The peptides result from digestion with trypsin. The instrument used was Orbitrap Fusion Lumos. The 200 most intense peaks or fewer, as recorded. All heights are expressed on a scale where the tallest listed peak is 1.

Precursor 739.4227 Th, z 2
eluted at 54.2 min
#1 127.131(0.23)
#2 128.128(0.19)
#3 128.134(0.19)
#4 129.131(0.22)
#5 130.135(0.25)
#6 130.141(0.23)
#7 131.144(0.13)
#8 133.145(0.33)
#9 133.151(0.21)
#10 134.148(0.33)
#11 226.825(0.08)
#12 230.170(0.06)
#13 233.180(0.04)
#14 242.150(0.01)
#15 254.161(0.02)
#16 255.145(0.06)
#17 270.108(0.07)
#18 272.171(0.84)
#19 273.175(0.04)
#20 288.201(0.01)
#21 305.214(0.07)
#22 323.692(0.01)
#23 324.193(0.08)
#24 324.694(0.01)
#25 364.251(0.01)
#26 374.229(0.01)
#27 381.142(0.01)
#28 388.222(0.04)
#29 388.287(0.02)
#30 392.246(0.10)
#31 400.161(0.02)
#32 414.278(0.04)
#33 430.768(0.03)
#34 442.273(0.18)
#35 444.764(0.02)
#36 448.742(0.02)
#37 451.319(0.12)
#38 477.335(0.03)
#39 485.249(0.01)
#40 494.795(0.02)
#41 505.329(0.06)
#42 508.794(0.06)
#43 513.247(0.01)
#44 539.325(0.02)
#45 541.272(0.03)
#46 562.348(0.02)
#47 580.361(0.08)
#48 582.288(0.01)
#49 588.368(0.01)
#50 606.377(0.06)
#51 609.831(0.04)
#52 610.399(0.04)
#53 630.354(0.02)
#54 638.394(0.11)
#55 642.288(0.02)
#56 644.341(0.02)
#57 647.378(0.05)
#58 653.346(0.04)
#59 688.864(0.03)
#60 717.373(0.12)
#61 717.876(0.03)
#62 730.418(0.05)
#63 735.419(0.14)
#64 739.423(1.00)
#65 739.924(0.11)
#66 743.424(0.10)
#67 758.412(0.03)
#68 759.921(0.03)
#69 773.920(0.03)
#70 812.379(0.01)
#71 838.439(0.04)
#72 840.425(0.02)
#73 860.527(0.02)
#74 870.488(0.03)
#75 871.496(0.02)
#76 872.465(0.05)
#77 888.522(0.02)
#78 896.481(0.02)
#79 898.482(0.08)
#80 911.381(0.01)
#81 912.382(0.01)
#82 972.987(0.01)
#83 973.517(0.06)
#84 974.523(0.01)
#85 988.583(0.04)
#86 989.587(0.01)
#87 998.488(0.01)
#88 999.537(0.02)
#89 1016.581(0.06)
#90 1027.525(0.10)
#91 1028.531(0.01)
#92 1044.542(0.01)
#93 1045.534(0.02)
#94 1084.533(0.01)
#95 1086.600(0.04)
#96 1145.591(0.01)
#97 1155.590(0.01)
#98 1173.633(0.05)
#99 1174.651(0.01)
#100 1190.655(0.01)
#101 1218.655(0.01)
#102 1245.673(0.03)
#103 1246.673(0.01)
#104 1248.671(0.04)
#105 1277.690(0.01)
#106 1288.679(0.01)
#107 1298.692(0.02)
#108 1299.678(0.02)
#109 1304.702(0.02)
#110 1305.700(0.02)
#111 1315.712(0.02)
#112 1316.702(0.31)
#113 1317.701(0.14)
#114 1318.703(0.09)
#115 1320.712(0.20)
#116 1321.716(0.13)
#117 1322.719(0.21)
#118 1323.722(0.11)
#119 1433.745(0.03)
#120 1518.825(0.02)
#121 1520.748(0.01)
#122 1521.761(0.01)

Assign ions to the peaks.
- y1+, 451.319
- y2+, 580.361
- y3+, 743.424
- y4+, 872.465
- y5+, 973.517
- y6+, 1086.600
- b1+, 392.246
- b2+, 505.329
- b3+, 606.377
- b4+, 735.419
- b5+, 898.482
- b6+, 1027.525
- y2-H2O+, 562.348
- b3-H2O+, 588.368
- a1+, 364.251
- a2+, 477.335
- a5+, 870.488
- parent-H2O++, 730.418
- parent++, 739.423
- tag ion, 305.214
- reporter, 127.131
- reporter, 128.128
- reporter, 128.134
- reporter, 129.131
- reporter, 130.135
- reporter, 130.141
- reporter, 131.144
- reporter, 133.145
- reporter, 133.151
- reporter, 134.148
- parent++ isotope, 739.924
- a5+ isotope, 871.496
- y5+ isotope, 974.523
- b6+ isotope, 1028.531

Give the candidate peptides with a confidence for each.
1. (tmtpro)-SLTEYEK(tmtpro) (confidence 99%)

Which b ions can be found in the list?
b1, b2, b3, b4, b5 and b6.

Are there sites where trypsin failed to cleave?
Missed cleavages: none.

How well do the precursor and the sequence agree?
The error is -0.9 ppm, given a calculated m/z of 739.4233.